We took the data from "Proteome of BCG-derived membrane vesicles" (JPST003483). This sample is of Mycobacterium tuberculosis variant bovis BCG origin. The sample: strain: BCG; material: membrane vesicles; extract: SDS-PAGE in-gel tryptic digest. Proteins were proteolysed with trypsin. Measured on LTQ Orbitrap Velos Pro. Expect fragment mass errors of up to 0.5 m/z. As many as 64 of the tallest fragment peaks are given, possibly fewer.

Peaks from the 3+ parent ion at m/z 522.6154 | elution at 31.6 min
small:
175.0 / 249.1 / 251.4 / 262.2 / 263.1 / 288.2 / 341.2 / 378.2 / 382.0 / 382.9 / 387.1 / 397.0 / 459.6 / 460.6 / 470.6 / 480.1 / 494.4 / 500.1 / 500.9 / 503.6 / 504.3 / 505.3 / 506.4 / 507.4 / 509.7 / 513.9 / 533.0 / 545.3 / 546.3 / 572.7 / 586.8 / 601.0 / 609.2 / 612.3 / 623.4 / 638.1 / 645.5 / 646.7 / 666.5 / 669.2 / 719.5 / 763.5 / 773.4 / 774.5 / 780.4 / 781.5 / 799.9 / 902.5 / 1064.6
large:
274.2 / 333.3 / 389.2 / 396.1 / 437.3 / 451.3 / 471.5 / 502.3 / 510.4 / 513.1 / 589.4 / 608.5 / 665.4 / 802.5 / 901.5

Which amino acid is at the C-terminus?
R, that is, arginine.

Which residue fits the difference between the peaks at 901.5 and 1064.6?
The gap comes to 163.1. The residue that fits is tyrosine (Y), residue mass 163.1.

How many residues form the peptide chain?
Length: 14 residues.

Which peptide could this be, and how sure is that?
GAGPLKDYVYIDVR
Certainty: 99%

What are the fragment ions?
- 175.0: y(1)
- 274.2: y(2)
- 389.2: y(3)
- 502.3: y(4)
- 665.4: y(5)
- 333.3: y(5) 2+
- 719.5: y(12) 2+
- 396.1: b(5)
- 802.5: b(8)
- 901.5: b(9)
- 451.3: b(9) 2+
- 1064.6: b(10)
- 533.0: b(10) 2+
- 589.4: b(11) 2+
- 646.7: b(12) 2+
- 378.2: b(5)-H2O
- 506.4: b(6)-H2O
- 397.0: b(5) iso1
- 666.5: y(5) iso1
- 902.5: b(9) iso1